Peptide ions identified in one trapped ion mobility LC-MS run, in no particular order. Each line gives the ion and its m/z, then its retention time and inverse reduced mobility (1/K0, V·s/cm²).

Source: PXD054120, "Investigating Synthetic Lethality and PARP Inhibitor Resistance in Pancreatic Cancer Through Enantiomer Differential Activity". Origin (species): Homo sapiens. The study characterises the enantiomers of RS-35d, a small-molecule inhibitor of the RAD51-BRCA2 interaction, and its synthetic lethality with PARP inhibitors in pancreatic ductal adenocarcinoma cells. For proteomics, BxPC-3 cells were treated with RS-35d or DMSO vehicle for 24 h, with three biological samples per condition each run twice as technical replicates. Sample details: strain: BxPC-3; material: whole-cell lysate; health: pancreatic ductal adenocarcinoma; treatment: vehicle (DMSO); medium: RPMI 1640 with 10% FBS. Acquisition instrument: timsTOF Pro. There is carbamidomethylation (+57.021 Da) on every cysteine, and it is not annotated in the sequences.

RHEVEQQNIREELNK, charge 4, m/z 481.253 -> 1/K0 0.775, RT 15.8 min
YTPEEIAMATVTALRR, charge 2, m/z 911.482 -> 1/K0 1.221, RT 47.8 min
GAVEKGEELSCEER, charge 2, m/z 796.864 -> 1/K0 1.044, RT 17.3 min
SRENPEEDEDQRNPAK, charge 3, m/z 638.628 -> 1/K0 0.844, RT 11.9 min
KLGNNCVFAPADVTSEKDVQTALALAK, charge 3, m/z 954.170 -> 1/K0 1.103, RT 41.1 min
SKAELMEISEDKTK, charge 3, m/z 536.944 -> 1/K0 0.832, RT 19.1 min
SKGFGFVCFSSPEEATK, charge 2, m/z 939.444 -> 1/K0 1.123, RT 35.4 min
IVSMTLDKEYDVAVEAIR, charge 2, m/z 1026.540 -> 1/K0 1.227, RT 43.1 min
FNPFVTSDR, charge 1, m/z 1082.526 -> 1/K0 1.260, RT 31.0 min
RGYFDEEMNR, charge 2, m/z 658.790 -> 1/K0 0.954, RT 22.5 min
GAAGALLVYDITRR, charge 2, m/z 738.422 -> 1/K0 1.060, RT 36.8 min
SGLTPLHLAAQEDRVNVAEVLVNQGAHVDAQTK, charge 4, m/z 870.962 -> 1/K0 1.113, RT 40.6 min
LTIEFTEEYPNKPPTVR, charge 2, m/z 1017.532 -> 1/K0 1.208, RT 35.8 min
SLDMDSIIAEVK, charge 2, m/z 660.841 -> 1/K0 0.985, RT 45.7 min
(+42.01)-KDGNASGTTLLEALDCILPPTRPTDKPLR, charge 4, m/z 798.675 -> 1/K0 0.995, RT 48.6 min